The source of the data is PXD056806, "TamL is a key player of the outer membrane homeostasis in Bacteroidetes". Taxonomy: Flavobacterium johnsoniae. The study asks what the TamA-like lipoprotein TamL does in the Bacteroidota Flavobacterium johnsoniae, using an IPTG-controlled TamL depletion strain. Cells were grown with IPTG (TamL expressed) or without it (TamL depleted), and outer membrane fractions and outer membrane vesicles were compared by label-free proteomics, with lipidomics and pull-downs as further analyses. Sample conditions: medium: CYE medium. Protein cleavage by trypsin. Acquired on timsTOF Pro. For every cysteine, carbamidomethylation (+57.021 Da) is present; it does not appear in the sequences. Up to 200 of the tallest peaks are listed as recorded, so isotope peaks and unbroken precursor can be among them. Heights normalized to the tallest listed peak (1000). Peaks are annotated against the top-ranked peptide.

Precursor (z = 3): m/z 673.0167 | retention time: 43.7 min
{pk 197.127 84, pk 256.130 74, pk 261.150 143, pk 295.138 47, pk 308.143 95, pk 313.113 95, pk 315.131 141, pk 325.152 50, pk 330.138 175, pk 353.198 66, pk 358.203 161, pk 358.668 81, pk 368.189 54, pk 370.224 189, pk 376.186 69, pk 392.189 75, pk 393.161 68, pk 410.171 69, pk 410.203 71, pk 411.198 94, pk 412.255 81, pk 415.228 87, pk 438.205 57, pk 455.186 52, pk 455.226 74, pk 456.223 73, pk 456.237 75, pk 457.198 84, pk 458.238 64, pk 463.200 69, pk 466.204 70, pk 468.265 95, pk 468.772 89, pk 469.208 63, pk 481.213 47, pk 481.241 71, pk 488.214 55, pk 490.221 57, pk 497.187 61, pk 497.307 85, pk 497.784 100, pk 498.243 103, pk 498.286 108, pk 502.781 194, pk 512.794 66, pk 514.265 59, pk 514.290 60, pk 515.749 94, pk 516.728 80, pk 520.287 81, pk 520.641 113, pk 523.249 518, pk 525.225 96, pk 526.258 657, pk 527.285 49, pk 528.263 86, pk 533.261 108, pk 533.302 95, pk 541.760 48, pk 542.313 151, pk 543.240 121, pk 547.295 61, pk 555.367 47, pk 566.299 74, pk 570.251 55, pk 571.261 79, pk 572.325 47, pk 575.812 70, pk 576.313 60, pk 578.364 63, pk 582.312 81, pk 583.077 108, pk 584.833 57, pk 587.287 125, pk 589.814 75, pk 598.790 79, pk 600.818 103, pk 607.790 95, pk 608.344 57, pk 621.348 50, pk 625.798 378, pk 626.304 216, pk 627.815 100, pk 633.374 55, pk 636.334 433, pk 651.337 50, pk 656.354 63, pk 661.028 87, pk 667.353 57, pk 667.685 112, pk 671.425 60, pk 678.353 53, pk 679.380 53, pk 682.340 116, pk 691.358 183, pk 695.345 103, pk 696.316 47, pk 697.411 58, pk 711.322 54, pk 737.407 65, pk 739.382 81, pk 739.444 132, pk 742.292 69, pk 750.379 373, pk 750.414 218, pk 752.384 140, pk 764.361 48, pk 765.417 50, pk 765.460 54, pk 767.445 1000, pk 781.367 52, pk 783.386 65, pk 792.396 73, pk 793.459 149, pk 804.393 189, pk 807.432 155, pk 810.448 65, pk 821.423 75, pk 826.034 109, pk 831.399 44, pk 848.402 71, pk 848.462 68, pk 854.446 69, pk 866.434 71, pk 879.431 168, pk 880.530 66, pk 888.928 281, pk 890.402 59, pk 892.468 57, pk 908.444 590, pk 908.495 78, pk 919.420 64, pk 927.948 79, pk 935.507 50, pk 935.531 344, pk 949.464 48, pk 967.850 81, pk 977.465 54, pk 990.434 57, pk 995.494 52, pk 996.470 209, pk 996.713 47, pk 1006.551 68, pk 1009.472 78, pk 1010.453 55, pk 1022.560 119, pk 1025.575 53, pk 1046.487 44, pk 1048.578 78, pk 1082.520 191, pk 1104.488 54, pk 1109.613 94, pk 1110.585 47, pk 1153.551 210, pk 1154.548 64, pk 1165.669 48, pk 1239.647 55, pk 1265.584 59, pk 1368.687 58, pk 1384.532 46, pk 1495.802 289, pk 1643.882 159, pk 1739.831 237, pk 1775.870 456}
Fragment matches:
y3: 376.186
y4: 523.249
y5: 636.334
y6: 750.379
y7: 821.423
y8: 908.444
y9: 995.494
y9^2: 498.243
y10: 1082.520
y10^2: 541.760
y11: 1153.551
y12^2: 625.798
y18: 1775.870
b8: 767.445
b10: 935.531
b10^2: 468.265
b11: 1022.560
b12: 1109.613
b15^2: 691.358
y7-17: 804.393
y9-18: 977.465
y16-18^2: 781.367
y17-17^2: 831.399
y18-18^2: 879.431
b7-17: 679.380
b8-17: 750.414
b11-18^2: 502.781
b13-18^2: 589.814
b15-18^2: 682.340
b16-17^2: 739.382
b18-17: 1739.831
a8: 739.444
prec-17^3: 667.353
internal-PV: 197.127
internal-PAS: 256.130
internal-KPVS: 412.255
internal-PVSGN: 455.226
y12^2 isotope: 626.304
prec-17^3 isotope: 667.685
y11 isotope: 1154.548
Likeliest peptide: LKPVSGNAPASSSANLFDNK
Confidence: 99%
Other contenders: none
Modifications: none | Precursor mass error: +0.3 ppm | Backbone bonds with an ion: 11 of 19 | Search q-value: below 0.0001 | Protein: DNA 3'-5' helicase (SAMN05444388_11062, A0A1M5SN30) | Protein's organism: Flavobacterium johnsoniae | Observed mass: 2016.028 Da | Order not fixed by the main ion series: L1-K2, P3-A8, D18-K20